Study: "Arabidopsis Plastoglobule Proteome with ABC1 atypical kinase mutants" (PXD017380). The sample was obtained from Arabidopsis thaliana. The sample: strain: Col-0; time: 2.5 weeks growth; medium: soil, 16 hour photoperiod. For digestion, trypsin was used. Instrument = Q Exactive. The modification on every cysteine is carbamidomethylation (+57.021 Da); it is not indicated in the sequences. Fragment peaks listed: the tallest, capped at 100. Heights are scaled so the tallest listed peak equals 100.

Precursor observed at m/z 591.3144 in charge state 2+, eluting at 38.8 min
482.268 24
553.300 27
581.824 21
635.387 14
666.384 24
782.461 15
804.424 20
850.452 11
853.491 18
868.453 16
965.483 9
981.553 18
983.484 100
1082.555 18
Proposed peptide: VVDW[Oxidation]LASTFK
Estimated confidence: high
PTMs: oxidation on W4 | Molecular formula: C56H84N12O16 | Explained intensity: 61% | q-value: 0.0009 | Order taken from the database: A6-K10
Assignments:
553.300	y5
666.384	y6
850.452	y7-H2O
868.453	y7
965.483	y8-H2O
983.484	y8
1082.555	y9